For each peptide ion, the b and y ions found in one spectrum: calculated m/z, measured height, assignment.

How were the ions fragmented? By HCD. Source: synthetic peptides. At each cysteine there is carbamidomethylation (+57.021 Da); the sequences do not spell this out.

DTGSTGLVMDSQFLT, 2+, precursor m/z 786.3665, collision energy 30
120.066 36 y_1
217.082 33 b_2
274.103 12 b_3
361.135 19 b_4
519.205 21 b_6
632.289 60 b_7
731.357 100 b_8
862.398 24 b_9
977.424 17 b_10
1192.515 33 b_12
1339.583 35 b_13

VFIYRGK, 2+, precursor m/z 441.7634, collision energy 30
147.113 2 y_1
204.134 1 y_2
247.144 20 b_2
318.695 6 y_5++
360.235 4 y_3
392.229 17 y_6++
523.299 39 y_4
636.383 100 y_5
783.451 48 y_6

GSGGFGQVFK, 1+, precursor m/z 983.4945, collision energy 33
145.061 4 b_2
147.113 35 y_1
202.082 6 b_3
259.104 31 b_4
294.181 100 y_2
393.250 81 y_3
406.172 71 b_5
463.194 16 b_6
521.308 26 y_4
578.330 88 y_5
591.252 61 b_7
690.321 56 b_8
725.398 21 y_6
782.420 20 y_7
837.389 8 b_9
839.441 34 y_8
926.473 11 y_9

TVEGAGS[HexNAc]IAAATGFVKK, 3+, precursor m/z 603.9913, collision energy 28
147.113 7 y_1
201.123 100 b_2
275.208 10 y_2
330.166 14 b_3
374.276 4 y_3
387.187 7 b_4
411.248 2 y_8++
446.766 2 y_9++
458.225 7 b_5
503.308 2 y_10++
515.246 5 b_6
521.345 3 y_4
578.366 11 y_5
679.414 15 y_6
740.904 4 y_14++
750.451 22 y_7
805.425 19 y_15++
821.488 34 y_8
892.525 61 y_9
1005.609 19 y_10

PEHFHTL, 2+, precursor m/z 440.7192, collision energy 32
132.102 33 y_1
227.103 66 b_2
233.150 79 y_2
324.648 62 b_5++
327.672 22 y_5++
364.162 63 b_3
370.208 100 y_3
375.172 52 b_6++
392.193 8 y_6++
511.230 38 b_4
517.277 30 y_4
648.289 33 b_5
654.336 46 y_5
783.378 34 y_6

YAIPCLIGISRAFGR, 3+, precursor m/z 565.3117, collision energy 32
235.108 20 b_2
348.192 2 b_3
432.246 1 y_8++
450.246 7 y_4
488.788 3 y_9++
545.330 5 y_10++
625.345 9 y_11++
673.872 100 y_12++
730.414 9 y_13++
765.932 4 y_14++

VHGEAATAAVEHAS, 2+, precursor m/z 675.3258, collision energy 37
237.135 100 b_2
294.156 20 b_3
314.146 45 y_3
404.701 4 b_9++
423.199 10 b_4
443.188 15 y_4
494.236 8 b_5
542.257 6 y_5
565.273 10 b_6
587.286 2 b_12++
613.294 7 y_6
625.792 12 y_13++
666.321 5 b_7
684.331 5 y_7
737.358 11 b_8
785.379 5 y_8
808.395 22 b_9
856.416 4 y_9
907.463 8 b_10
927.453 5 y_10
1036.506 10 b_11
1056.496 3 y_11
1113.517 17 y_12

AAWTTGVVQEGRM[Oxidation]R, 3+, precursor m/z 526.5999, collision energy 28
143.081 12 b_2
175.119 1 y_1
329.161 6 b_3
396.693 1 y_6++
430.208 4 b_4
446.227 5 y_7++
495.761 3 y_8++
524.272 29 y_9++
574.796 58 y_10++
625.320 100 y_11++
687.346 3 b_7
718.359 59 y_12++
753.878 5 y_13++

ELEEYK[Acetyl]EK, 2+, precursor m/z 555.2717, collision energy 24
147.113 18 y_1
243.134 30 b_2
276.155 30 y_2
305.166 5 y_4++
372.177 6 b_3
434.208 14 y_6++
446.261 70 y_3
490.750 8 y_7++
609.324 99 y_4
738.367 86 y_5
867.409 100 y_6
980.494 5 y_7

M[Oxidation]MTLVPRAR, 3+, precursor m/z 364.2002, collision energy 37
175.119 73 y_1
201.632 2 y_3++
246.156 24 y_2
250.159 100 y_4++
279.083 5 b_2
299.693 61 y_5++
356.235 47 y_6++
402.257 2 y_3
406.759 39 y_7++
472.279 7 y_8++
499.310 76 y_4
598.378 15 y_5
711.462 3 y_6

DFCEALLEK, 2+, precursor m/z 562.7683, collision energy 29
147.113 18 y_1
263.103 21 b_2
276.155 11 y_2
389.239 19 y_3
423.133 10 b_3
431.721 32 y_7++
502.324 13 y_4
505.255 6 y_8++
552.176 2 b_4
573.361 32 y_5
623.213 3 b_5
702.403 56 y_6
862.434 100 y_7

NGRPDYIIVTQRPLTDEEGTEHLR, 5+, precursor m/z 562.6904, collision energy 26
175.119 4 y_1
277.656 2 y_4++
288.203 2 y_2
328.173 2 b_3
352.162 3 b_6++
356.690 7 y_6++
408.704 12 b_7++
421.212 4 y_7++
425.262 4 y_3
465.246 3 b_8++
485.733 5 y_8++
504.276 2 b_13+++
514.780 3 b_9++
540.253 13 b_5
543.247 3 y_9++
554.305 3 y_4
560.948 13 y_14+++
593.770 2 y_10++
594.631 62 y_15+++
627.654 100 y_16+++
655.352 3 y_5
665.348 46 y_17+++
698.839 2 y_12++
703.043 4 y_18+++
703.316 60 b_6
712.374 11 y_6
816.400 55 b_7
840.919 5 y_14++
841.416 9 y_7
891.442 31 y_15++
929.484 11 b_8
940.977 8 y_16++

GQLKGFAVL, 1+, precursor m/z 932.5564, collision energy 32
186.087 100 b_2
299.171 43 b_3
427.266 8 b_4
484.288 32 b_5
631.356 42 b_6
634.392 39 y_6
702.393 39 b_7
747.476 12 y_7
801.462 43 b_8

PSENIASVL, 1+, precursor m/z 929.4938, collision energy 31
185.092 15 b_2
314.135 20 b_3
428.178 100 b_4
541.262 68 b_5
612.299 36 b_6
699.331 16 b_7